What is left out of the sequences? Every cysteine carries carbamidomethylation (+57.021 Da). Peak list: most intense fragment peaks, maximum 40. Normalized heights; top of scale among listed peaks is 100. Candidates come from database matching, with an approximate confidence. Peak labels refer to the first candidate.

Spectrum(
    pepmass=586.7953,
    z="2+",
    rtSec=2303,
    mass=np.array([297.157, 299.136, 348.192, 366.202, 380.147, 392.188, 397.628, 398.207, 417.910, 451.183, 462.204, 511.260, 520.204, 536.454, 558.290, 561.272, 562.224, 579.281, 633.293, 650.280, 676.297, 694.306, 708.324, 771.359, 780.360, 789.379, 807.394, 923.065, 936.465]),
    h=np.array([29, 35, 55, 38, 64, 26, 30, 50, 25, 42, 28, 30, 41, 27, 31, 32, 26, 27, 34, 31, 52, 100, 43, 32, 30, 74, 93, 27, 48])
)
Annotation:
  694.306 b7
  807.394 b8
  789.379 b8-H2O
  380.147 internal-TYD
  348.192 y3-H2O
  676.297 b7-H2O
  398.207 b5-H2O
  451.183 internal-ATYD
  366.202 y3
  561.272 b6-H2O
  297.157 b4-H2O
  579.281 b6
Top hit: VGSATYDLFSL [75%]
Measured neutral mass: 1171.576 Da

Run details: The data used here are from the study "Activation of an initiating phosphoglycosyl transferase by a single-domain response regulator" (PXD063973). The sample originates from Myxococcus xanthus DK 1622. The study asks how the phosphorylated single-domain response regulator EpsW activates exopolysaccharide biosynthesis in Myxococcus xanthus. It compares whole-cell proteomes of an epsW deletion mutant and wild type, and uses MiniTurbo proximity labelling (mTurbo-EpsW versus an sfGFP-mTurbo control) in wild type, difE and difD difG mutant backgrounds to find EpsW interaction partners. The sample: strain: DK1622 background; material: cells. Cleavage enzyme: trypsin. Which instrument and fragmentation? Orbitrap Exploris 480 and HCD.